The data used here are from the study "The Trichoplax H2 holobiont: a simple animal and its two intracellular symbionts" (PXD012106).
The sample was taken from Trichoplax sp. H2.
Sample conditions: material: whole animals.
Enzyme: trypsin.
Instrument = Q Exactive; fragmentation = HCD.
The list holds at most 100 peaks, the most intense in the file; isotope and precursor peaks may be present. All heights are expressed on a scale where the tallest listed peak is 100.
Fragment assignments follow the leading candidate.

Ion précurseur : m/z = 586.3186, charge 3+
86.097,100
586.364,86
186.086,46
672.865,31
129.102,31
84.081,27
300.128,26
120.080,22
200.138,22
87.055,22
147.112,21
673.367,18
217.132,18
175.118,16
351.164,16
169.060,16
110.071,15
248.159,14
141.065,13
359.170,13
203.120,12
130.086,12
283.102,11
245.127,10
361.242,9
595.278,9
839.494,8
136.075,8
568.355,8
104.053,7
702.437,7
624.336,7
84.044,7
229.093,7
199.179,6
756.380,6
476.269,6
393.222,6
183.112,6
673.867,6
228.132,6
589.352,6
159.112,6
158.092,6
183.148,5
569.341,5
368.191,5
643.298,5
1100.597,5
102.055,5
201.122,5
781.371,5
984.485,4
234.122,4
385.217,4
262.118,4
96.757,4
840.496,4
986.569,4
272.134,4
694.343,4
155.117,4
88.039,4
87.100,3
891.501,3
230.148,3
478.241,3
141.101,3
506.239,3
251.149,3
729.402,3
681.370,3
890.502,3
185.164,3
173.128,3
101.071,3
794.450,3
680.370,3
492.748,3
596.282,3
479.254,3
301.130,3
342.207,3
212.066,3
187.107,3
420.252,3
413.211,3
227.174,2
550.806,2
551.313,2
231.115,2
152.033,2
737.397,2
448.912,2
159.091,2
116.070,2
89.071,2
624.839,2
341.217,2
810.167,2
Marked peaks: 147.112 y1 +K, 248.159 y2 +T, 361.242 y3 +L, 476.269 y4 +D, 589.352 y5 +I, 702.437 y6 +L, 839.494 y7 +H, 420.252 y7^2+, 986.569 y8 +F, 1100.597 y9 +N, 550.806 y9^2+, 624.336 y10^2+ +F, 672.865 y11^2+ +P, 729.402 y12^2+ +I, 186.086 b2 +AN, 300.128 b3 +N, 413.211 b4 +I, 129.102 y1-H2O, 130.086 y1-NH3, 230.148 y2-H2O, 116.070 y2-NH3^2+, 169.060 b2-NH3, 283.102 b3-NH3, 158.092 a2, 272.134 a3, 385.217 a4, 199.179 internal LI-CO, 200.138 internal NI-CO, 217.132 internal PF-CO, 227.174 internal LI, 228.132 internal NI, 229.093 internal NN, 234.122 internal FN-CO, 245.127 internal PF, 251.149 internal HL, 262.118 internal FN, 359.170 internal PFN, 506.239 internal PFNF, 643.298 internal PFNFH, 756.380 internal PFNFHL, 84.081 Imm-K-NH3, 86.097 Imm-L/I, 87.055 Imm-N, 88.039 Imm-D, 110.071 Imm-H, 120.080 Imm-F, 87.100 Imm-L/I 13C, 301.130 b3 13C, 624.839 y10^2+ 13C, 673.367 y11^2+ 13C, 673.867 y11^2+ 13C2, 840.496 y7 13C
Rank 1: ANNIPFNFHLIDLTK 0.99
Molecular formula: C82H125N21O22; Calculated mass: 1755.9308 Da; Error: +1.8 ppm; Cleavages seen: 13 of 14; Precursor neutral mass: 1755.934 Da